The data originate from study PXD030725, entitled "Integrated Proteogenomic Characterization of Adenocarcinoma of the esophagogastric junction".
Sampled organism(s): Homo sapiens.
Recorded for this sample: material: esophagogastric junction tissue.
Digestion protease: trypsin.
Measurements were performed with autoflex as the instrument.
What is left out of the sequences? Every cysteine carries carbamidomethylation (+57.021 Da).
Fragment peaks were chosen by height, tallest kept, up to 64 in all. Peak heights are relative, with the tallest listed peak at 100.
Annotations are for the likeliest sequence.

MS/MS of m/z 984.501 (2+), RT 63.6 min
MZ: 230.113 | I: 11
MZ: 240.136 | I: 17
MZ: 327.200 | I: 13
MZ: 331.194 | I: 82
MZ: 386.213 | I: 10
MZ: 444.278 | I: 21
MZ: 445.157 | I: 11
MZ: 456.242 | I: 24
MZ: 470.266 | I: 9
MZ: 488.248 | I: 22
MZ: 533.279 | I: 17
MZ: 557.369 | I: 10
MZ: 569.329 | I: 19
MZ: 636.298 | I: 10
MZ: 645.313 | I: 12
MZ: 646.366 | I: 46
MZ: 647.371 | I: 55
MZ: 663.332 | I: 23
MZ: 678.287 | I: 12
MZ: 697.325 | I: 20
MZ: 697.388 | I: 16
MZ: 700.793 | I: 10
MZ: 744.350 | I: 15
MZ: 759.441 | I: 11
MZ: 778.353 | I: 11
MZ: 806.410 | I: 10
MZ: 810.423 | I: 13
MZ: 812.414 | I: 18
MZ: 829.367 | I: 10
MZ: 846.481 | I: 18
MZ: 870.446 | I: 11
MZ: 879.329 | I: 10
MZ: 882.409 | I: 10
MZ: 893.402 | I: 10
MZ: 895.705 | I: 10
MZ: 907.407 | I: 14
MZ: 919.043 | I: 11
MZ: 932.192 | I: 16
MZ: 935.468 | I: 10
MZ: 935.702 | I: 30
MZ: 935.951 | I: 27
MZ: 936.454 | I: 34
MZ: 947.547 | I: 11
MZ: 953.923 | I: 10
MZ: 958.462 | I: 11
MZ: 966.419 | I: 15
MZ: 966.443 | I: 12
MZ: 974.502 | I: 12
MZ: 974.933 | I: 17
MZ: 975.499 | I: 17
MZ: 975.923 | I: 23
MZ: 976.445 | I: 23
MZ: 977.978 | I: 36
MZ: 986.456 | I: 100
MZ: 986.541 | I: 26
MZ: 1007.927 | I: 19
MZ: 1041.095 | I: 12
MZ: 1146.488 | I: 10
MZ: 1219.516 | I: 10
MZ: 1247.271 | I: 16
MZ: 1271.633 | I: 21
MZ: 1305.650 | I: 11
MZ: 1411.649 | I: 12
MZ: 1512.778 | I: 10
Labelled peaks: 331.194 y3, 444.278 y4, 456.242 b5, 557.369 y5, 569.329 b6, 697.388 b7, 806.410 y15++, 812.414 b8, 966.443 b10-H2O, 975.499 precursor-H2O++, 1271.633 y12, 1411.649 b14, 1512.778 y14
Putative peptide: GVAEVLQDGDCPAVLIPSK - 0.80